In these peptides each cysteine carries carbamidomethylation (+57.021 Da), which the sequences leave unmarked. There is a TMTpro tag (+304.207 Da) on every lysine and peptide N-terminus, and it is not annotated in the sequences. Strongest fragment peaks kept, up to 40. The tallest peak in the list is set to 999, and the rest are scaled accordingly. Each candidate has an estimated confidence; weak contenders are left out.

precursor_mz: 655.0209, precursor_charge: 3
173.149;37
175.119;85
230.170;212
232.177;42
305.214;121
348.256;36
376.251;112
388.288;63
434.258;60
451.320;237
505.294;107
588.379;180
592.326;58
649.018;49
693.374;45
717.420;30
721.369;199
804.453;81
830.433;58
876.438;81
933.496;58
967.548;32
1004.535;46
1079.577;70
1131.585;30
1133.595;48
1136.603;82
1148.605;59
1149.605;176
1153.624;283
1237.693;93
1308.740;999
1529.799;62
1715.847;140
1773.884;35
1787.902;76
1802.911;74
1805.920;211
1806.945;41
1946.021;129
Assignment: EYEGGRGESSKR
Certainty: 0.90
Formula: C70[13C]14H137N21[15N]4O28; Mass error: -0.4 ppm; Residues the ladder does not order: Y2-E3, G4-R6, G7-K11
Labelled peaks:
m/z 305.214: cleaved tag
m/z 1237.693: y9
m/z 175.119: y1
m/z 1529.799: y11
m/z 434.258: b1
m/z 649.018: prec-H2O+++
m/z 967.548: y6

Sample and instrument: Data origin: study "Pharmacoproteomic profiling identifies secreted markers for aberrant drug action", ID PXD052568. Material from Homo sapiens was analysed. Sample conditions: strain: HepaRG. Peptides were generated by digestion with trypsin.